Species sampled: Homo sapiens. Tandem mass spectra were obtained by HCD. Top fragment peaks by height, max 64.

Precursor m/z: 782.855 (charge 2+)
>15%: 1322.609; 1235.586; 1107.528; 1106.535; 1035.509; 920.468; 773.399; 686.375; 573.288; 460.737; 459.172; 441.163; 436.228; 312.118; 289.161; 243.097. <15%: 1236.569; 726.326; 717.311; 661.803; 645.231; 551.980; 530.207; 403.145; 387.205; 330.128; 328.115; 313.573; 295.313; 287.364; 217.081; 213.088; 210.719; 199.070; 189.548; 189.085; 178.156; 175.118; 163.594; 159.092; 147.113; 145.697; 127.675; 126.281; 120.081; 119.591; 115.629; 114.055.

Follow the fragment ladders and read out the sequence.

The precursor m/z of 782.855 at charge 2+ translates to a neutral mass of 1563.695 Da.

In the y series, reading runs from the C-terminus and begins at water plus a proton (19.018):
y1 175.118: +156.100 = R
y2 289.161: +114.043 = N
y3 436.228: +147.067 = F
y4 573.288: +137.060 = H
y5 686.375: +113.087 = L/I
y6 773.399: +87.024 = S
y7 920.468: +147.069 = F
y8 1035.509: +115.041 = D
y9 1106.535: +71.026 = A
y10 1235.586: +129.051 = E
y11 1322.609: +87.023 = S
Final y -> MH+: 242.09 = a gap that fits N + Q (order open)

b series (read from the N-terminus; start 1.007, a proton):
b1 114.055: +113.048 = A with the terminal +42.01
b2 243.097: +129.042 = E
b3 330.128: +87.031 = S
b4 459.172: +129.044 = E
b5 530.207: +71.035 = A
b6 645.231: +115.024 = D

The matched peptide reads [+42.0106]-AESEADFSIHFNR and has a calculated mass of 1563.695 Da. The mass differences alone cannot distinguish L from I.

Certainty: secure
What each peak is: b1 = 114.055, imm F = 120.081, y1 = 175.118, ES-28 internal = 189.085, ES-18 internal = 199.070, ES internal = 217.081, b2 = 243.097, y2 = 289.161, b3-18 = 312.118, b3 = 330.128, y6(2+) = 387.205, SEAD internal = 403.145, y3 = 436.228, b4-18 = 441.163, b4 = 459.172, y7(2+) = 460.737, b5 = 530.207, y4 = 573.288, b6 = 645.231, y11(2+) = 661.803, y5 = 686.375, y12(2+) = 726.326, y6 = 773.399, y7 = 920.468, y8 = 1035.509, y9 = 1106.535, y10 = 1235.586, y11 = 1322.609